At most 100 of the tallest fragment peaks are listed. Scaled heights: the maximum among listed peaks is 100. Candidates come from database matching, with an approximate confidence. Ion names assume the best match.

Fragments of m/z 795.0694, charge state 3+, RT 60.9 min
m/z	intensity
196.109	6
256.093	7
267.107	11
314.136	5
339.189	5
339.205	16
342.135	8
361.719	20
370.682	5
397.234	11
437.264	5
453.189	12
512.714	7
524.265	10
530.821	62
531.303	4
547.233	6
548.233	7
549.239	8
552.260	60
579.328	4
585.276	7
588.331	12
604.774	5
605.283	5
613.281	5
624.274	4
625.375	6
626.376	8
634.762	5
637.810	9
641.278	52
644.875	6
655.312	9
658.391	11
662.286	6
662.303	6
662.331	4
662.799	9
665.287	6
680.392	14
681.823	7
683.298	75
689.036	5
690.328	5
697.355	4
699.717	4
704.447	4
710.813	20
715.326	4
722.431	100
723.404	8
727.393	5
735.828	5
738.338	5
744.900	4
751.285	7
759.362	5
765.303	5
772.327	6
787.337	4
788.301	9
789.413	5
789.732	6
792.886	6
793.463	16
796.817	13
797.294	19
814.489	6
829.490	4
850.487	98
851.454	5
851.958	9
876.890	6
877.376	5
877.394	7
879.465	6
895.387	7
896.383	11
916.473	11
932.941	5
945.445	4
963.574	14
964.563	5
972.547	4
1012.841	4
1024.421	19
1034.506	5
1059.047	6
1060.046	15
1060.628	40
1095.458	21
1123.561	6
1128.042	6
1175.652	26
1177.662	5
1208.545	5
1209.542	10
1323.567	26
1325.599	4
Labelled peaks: y6 (722.43), y8 (850.49), b5 (683.30), y10++ (530.82), b4 (552.26), int. PDEALD (641.28), y10 (1060.63), y11 (1175.65), b11 (1323.57), b9 (1095.46), b12++ (710.81), y6++ (361.72), b8 (1024.42), y7 (793.46), int. PIGA (339.21), y13++ (680.39), y9 (963.57), y11++ (588.33), b3 (453.19), y7++ (397.23), b2 (267.11), y17++ (916.47), a4 (524.27), b8++ (512.71), b7 (895.39), b9++ (548.23), y12++ (644.88), y5 (625.38), b11++ (662.29), b5-H2O (665.29), y20++ (1123.56), y19++ (1059.05), b7-H2O (877.38), b10++ (604.77), b10 (1208.55), y11-H2O++ (579.33)
Proposed sequence: HEWVMPDEALDPIGAPPRPQK (0.99)
Error: +3.1 ppm
Cleavages seen: 15 of 20
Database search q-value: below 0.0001
Protein: ATP synthase subunit d, mitochondrial (EDS130_LOCUS9247, A0A813YVA9)
Measured neutral mass: 2382.186 Da

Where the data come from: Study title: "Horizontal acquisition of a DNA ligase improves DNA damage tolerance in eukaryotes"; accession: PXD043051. Organism: Adineta vaga. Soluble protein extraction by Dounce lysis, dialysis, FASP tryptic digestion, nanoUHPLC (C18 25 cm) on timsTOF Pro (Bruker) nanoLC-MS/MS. Sample conditions: material: whole animal soluble protein extract. Protease: trypsin. Acquisition was done on timsTOF Pro.